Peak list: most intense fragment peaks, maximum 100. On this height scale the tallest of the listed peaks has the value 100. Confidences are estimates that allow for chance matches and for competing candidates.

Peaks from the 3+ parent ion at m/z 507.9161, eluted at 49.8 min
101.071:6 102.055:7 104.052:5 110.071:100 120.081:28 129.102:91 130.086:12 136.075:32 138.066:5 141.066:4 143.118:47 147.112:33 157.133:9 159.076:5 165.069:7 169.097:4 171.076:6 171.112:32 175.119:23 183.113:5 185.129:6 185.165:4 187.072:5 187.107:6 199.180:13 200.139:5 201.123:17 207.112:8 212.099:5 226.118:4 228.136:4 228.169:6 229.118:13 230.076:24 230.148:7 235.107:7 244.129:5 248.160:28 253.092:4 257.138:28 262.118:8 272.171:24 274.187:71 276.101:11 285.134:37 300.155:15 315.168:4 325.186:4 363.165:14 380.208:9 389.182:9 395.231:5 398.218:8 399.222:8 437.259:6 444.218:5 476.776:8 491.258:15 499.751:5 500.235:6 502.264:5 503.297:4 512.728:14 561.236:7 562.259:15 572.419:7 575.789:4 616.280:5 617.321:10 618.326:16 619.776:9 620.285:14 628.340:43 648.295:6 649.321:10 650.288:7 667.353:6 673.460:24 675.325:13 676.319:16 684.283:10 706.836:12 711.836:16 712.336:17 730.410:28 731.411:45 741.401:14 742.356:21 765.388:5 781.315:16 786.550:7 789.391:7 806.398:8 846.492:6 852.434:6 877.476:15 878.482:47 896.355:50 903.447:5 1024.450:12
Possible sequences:
1. VALDVKDGYC[Carbamidomethyl]EPR (99%)
PTMs: carbamidomethylation on C10
Precursor mass error: -1.9 ppm
Cleavages seen: 8 of 12
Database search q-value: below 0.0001
Residues the ladder does not order: D7-E11
Annotation: 175.12: y1, 272.17: y2, 896.36: y7, 1024.45: y8, 512.73: y8^2, 562.26: y9^2, 619.78: y10^2, 676.32: y11^2, 711.84: y12^2, 171.11: b2, 399.22: b4, 143.12: a2, 300.16: int ALD, 102.06: Imm-E, 136.08: Imm-Y, 712.34: y12^2 M+1
Further peaks fit a co-eluting peptide: HFIVEDVR [z=2] - 274.19: y2, 285.13: b2, 398.22: b3, 617.32: y5, 730.41: y6, 877.48: y7

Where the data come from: Protease for the digest: trypsin. The measurements used Orbitrap Exploris 480 as the mass spectrometer and HCD for fragmentation.